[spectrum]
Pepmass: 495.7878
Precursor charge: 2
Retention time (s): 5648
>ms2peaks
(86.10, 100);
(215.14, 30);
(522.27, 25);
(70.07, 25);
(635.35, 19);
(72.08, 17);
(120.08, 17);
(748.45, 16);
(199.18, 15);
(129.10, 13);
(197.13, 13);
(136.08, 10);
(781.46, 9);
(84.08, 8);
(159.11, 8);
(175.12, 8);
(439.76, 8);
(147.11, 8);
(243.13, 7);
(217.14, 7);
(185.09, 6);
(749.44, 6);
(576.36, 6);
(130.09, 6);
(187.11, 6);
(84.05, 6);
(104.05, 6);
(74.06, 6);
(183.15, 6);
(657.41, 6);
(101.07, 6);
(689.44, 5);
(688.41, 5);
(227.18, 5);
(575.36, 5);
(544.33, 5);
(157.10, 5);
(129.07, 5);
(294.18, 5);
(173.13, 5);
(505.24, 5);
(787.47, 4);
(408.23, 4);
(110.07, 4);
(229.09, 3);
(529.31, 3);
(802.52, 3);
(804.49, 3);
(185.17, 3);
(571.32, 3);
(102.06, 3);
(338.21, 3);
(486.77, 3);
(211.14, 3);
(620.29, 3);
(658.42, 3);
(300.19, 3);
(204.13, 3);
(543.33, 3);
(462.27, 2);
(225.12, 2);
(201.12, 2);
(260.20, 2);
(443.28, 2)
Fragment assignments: 147.11 y1 +K | 294.18 y2 +F | 408.23 y3 +N | 522.27 y4 +N | 635.35 y5 +I | 243.13 b2 +EI | 129.10 y1-H2O | 130.09 y1-NH3 | 505.24 y4-NH3 | 225.12 b2-H2O | 338.21 b3-H2O | 102.06 a1 | 215.14 a2 | 199.18 internal IL-CO | 227.18 internal IL | 229.09 internal NN | 84.05 immonium E-H2O | 84.08 immonium K-NH3 | 86.10 immonium L/I | 120.08 immonium F
Hits:
  EILINNFK, probability 0.99
PTMs: none; Backbone bonds with an ion: 6 of 7; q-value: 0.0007; Taxon: Mus musculus; Precursor neutral mass: 989.561 Da; Order not shown by the fragments: E1-I2

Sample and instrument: The sample was prepared from Mus musculus. Proteins were cut into peptides with trypsin. How were the spectra acquired? On Q Exactive Plus, using HCD.